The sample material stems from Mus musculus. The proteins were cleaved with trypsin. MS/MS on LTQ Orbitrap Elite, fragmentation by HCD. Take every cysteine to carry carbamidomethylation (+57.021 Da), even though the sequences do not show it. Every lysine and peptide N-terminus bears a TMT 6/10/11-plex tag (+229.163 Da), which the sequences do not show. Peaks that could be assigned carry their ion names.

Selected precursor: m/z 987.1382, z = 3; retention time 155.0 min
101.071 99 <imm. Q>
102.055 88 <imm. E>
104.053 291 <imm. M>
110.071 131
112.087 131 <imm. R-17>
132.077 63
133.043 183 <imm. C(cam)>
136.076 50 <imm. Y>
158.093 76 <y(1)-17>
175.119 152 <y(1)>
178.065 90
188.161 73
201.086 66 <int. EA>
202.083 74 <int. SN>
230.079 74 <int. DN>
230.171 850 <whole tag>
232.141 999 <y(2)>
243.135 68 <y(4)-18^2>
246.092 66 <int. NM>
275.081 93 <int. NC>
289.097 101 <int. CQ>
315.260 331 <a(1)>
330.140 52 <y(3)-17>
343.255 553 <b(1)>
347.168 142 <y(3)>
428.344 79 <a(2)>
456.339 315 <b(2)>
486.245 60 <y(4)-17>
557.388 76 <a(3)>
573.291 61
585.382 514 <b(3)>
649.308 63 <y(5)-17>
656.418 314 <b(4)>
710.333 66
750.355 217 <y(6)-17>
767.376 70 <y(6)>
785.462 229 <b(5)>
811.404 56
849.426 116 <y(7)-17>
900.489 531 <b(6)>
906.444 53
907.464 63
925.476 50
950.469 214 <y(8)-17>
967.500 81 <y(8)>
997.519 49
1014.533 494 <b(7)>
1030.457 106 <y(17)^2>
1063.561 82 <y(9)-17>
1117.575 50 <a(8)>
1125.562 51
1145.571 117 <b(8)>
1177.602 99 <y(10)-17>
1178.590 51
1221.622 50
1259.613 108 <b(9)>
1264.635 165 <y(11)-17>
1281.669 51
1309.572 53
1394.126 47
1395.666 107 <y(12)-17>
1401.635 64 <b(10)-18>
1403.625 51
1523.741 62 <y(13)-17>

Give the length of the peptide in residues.
23 amino acid residues.

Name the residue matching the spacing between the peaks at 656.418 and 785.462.
Here the gap is 129.044, a match for glutamate (E) with its residue mass of 129.043.

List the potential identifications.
{"LIEAEDNMNCQMSNITVTYRDGR": 0.99}